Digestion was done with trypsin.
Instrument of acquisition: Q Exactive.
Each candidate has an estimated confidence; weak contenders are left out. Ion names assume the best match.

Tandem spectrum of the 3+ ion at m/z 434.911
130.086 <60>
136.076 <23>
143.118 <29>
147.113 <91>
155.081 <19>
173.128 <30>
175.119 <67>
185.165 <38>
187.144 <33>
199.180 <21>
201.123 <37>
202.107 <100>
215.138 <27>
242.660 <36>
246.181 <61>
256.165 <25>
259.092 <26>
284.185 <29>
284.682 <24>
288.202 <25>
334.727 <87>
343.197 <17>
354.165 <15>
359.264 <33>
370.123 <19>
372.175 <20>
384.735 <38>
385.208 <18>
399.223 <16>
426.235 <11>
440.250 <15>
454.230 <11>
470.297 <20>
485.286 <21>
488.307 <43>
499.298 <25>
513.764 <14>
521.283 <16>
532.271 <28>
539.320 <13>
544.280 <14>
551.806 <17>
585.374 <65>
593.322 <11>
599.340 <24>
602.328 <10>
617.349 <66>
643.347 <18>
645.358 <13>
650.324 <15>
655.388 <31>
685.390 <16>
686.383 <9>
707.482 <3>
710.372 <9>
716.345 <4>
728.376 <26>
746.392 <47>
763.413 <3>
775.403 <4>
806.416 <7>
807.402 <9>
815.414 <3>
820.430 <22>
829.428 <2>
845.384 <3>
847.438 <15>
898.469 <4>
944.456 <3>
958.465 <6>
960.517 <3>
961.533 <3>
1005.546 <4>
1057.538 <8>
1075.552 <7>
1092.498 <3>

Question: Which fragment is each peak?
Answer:
147.11: y1
617.35: y5
246.18: y2
130.09: y1-NH3
746.39: y6
488.31: y4
359.26: y3
728.38: y6-H2O
599.34: y5-H2O
372.18: internal EEL
470.30: y4-H2O
343.20: b3
354.17: internal EEL-H2O
847.44: y7
539.32: b5-H2O
593.32: y10-H2O(2+)
602.33: y10(2+)
1057.54: b9
1075.55: y9
815.41: b7
960.52: y8
944.46: b8
829.43: y7-H2O

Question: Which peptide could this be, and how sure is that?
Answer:
1. VKDLTEEELVK (99%)